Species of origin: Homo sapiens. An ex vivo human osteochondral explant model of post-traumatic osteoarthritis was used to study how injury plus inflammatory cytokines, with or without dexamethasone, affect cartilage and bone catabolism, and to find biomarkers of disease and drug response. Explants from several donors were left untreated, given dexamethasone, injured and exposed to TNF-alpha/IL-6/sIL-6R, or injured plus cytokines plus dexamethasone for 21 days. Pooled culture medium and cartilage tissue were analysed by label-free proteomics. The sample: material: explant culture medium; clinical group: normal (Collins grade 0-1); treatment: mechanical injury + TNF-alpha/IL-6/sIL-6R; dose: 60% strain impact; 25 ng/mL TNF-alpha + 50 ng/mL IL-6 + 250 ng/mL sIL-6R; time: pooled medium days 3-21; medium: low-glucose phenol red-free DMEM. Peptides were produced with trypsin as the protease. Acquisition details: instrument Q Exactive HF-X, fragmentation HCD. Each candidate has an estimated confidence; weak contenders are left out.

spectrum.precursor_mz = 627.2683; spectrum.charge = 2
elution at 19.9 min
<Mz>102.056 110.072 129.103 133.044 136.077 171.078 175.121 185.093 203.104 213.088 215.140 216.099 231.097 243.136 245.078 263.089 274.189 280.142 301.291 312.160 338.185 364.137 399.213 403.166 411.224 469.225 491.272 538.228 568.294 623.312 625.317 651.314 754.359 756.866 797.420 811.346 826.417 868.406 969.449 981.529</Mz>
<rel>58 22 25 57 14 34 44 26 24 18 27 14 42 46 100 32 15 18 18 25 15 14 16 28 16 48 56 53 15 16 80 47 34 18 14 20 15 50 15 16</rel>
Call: IEC[Carbamidomethyl]VSAETTED (about even)
Identified fragments:
mz,ion
102.056,imm(E)
133.044,imm(C(cam))
215.140,a2
243.136,b2
245.078,y2-H2O
263.089,y2
364.137,y3
403.166,b3